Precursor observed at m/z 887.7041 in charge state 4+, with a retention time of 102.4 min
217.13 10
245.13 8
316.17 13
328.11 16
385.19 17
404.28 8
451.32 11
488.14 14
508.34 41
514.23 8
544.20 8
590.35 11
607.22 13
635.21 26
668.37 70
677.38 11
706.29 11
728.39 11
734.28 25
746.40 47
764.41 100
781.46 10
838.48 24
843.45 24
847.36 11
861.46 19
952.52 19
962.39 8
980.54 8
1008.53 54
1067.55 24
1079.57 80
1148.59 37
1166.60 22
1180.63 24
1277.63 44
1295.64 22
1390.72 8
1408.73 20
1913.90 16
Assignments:
451.32 y1 +K(tmtpro)
508.34 y2 +G
668.37 y3 +C(cam)
781.46 y4 +L
838.48 y5 +G
952.52 y6 +N
1067.55 y7 +D
1180.63 y8 +L
1913.90 y14
404.28 b1 +(tmtpro)-V
590.35 b3 +AD
677.38 b4 +S
764.41 b5 +S
861.46 b6 +P
1008.53 b7 +F
1079.57 b8 +A
1166.60 b9 +S
1295.64 b10 +E
1408.73 b11 +L
746.40 b5-H2O
843.45 b6-H2O
1148.59 b9-H2O
1277.63 b10-H2O
1390.72 b11-H2O
980.54 a7
217.13 PF-CO internal
245.13 PF internal
316.17 PFA internal
328.11 PDD internal
488.14 PDDC(cam) internal
635.21 PDDC(cam)F internal
734.28 PDDC(cam)FV internal
Call: (tmtpro)-VADSSPFASELLIPDDC(cam)FVLDNGLC(cam)GK(tmtpro)
Conf.: almost certain, 99%
Modifications: a TMTpro tag on the N-terminus, carbamidomethylation on C17, carbamidomethylation on C25 and a TMTpro tag on K27 | Elemental formula: C144[13C]14H249N33[15N]4O50S2 | Calculated monoisotopic mass: 3546.7872 Da | Precursor error: +0.0 ppm | Explained intensity: 91% | Bond coverage: 19 of 26 | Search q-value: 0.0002 | Protein match: Macrophage-capping protein (Capg, Q6AYC4) | Stretches of unproven order: A2-D3, P14-V19

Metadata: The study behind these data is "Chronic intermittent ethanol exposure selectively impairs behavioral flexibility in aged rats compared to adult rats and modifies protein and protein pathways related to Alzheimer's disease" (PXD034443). Source species: Rattus norvegicus. The sample: material: hippocampus; time: aged (70 weeks old at start); tmt mix: ethanol gavage and water gavage rats; fraction: 23. Digestion enzyme: trypsin. The peptides were measured on Q Exactive HF.